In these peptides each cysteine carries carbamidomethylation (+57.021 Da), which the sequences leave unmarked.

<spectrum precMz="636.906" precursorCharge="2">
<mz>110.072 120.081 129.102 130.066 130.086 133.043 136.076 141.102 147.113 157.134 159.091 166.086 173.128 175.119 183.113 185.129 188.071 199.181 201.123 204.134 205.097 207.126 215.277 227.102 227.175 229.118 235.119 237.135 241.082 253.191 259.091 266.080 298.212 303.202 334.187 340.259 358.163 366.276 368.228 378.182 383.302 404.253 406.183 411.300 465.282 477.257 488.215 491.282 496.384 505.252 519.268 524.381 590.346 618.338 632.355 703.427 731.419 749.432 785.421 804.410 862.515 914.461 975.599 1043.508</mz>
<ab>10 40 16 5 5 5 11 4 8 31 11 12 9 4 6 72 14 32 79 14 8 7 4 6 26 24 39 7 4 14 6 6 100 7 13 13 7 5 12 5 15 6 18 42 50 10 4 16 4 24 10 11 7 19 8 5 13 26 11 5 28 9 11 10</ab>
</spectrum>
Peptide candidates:
* ALLIILGNPHVL (almost certain)
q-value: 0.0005
Taxon: Mus musculus
Precursor neutral mass: 1271.797 Da
Cleavage: one end was not made by the enzyme
Annotation: y3 (368.228), y4 (465.282), y7 (749.432), y8 (862.515), y9 (975.599), b2 (185.129), b3 (298.212), b4 (411.300), b5 (524.381), a2 (157.134), a4 (383.302), a5 (496.384), int. PHV (334.187), int. LLI (340.259), int. GNPH (406.183), imm H (110.072)

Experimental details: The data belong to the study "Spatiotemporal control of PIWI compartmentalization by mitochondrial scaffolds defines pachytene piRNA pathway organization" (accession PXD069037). Organism: Mus musculus. Sample conditions: material: testis; genotype: wild type; time: adult; extract: immunoprecipitate. Proteolysis was carried out with trypsin. Analysis was carried out on Q Exactive. Fragments with a clear isotope pattern were recalculated as singly charged ions.